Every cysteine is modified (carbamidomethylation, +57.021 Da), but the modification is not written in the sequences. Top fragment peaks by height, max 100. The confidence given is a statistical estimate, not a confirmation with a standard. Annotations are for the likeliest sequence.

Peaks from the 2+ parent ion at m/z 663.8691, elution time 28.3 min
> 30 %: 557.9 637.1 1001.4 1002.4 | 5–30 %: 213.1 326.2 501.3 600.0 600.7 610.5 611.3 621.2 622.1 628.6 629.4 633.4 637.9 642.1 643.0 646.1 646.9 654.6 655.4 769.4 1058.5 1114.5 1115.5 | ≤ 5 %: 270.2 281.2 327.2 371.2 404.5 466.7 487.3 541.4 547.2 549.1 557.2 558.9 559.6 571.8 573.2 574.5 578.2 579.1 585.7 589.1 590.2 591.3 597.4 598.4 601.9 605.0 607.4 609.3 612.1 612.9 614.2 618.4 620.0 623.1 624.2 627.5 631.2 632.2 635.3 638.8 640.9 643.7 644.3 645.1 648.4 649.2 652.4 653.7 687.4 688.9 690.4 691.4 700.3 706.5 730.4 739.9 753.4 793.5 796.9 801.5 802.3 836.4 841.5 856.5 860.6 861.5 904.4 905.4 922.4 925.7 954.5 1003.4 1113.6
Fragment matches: y8 (904.4), y9 (1001.4), y9^2+ (501.3), y10 (1114.5), y10^2+ (557.9), b2 (213.1), b3 (326.2), b6 (597.4), b8 (753.4), parent-18^2+ (654.6), y9 M+1 (1002.4), y10 M+1 (1115.5)
Shortlist:
1. VILPSSGVYYTK | 0.99
Modified residues: none
Chemical formula: C63H99N13O18
Share of listed intensity explained: 43%
Residues the ladder does not order: V1-I2, G7-V8, Y9-K12

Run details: The specimen is from Eubacterium limosum. The sample: strain: ATCC 8486; genome: CP019962.1; material: cells; treatment: gamma-butyrobetaine as growth substrate; dose: 50 mM; medium: defined anaerobic low salt medium. The proteins were cleaved with trypsin. Measurements were performed with Orbitrap Fusion as the instrument. Expect fragment mass errors of up to 0.5 m/z.